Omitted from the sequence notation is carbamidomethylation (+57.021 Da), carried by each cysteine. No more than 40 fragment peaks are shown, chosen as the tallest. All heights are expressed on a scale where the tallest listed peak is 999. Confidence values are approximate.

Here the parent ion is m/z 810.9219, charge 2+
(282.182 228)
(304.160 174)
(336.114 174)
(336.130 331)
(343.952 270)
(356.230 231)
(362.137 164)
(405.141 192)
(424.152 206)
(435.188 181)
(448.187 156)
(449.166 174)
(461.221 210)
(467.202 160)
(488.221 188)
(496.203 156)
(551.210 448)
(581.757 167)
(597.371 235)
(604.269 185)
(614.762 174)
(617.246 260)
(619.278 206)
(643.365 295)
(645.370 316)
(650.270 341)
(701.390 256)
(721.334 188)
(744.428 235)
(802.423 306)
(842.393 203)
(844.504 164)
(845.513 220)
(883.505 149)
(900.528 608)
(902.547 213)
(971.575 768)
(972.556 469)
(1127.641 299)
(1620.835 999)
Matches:
1. GYDSAGVAGVVGGKVER | very high, 99%
Formula: C69H113N21O24; Monoisotopic mass: 1619.8267 Da; Precursor mass error: +1.5 ppm; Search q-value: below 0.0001; Protein match: Glutamine--fructose-6-phosphate aminotransferase [isomerizing] (glmS, Q9ABV2); Position in protein: 28-44
Assigned peaks:
y2: 304.160
y6: 645.370
y7: 744.428
y9: 900.528
y10: 971.575
y12: 1127.641
y14^2: 643.365
b3: 336.114
b6: 551.210
b7: 650.270
y9-17: 883.505
b4-18: 405.141
precursor-17^2: 802.423
precursor: 1620.835

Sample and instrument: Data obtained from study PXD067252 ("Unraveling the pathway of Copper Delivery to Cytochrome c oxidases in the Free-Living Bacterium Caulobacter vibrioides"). Taxonomy: Caulobacter vibrioides NA1000. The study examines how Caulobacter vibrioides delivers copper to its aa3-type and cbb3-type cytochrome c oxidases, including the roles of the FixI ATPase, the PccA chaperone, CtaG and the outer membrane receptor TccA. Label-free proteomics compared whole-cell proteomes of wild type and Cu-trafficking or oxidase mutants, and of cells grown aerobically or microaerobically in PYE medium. The sample: strain: NA1000; material: whole cells. The digestion used trypsin. Instrument for these spectra: timsTOF Pro.